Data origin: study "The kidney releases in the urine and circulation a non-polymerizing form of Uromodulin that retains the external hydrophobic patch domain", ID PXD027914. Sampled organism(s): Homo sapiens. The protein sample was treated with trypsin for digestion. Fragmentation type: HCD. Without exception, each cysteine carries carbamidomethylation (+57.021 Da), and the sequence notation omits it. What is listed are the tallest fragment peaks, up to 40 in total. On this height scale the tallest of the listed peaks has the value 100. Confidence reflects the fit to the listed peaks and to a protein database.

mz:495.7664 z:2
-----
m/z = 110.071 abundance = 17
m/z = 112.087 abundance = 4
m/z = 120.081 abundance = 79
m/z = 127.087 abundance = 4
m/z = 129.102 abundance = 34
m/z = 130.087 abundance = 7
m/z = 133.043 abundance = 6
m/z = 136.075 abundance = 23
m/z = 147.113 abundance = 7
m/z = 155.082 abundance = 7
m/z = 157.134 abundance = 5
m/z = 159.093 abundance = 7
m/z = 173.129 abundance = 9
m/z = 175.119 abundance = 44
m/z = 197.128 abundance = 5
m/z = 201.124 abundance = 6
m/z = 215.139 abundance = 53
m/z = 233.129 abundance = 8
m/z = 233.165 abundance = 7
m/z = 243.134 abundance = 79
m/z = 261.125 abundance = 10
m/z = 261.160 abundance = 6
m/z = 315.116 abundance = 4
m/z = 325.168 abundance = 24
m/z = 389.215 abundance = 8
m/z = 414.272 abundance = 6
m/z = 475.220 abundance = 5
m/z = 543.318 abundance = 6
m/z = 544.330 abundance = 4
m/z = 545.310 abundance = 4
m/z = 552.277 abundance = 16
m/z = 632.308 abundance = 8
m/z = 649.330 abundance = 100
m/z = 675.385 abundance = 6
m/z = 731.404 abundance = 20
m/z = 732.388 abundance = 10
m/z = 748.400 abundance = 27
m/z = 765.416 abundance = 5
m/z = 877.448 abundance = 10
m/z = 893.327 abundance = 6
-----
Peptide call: LEVPYVDR 0.99
PTMs: none
Share of listed intensity explained: 61%
Cleavages seen: 6 of 7
Protein's organism: Homo sapiens
Observed mass: 989.518 Da
Identified fragments: 112.087 (Imm-R-NH3), 136.075 (Imm-Y), 175.119 (y1), 197.128 (internal VP), 215.139 (a2), 233.129 (internal PY-CO), 243.134 (b2), 261.125 (internal PY), 325.168 (y5++), 389.215 (y3), 475.220 (internal PYVD), 552.277 (y4), 632.308 (y5-NH3), 649.330 (y5), 748.400 (y6), 877.448 (y7)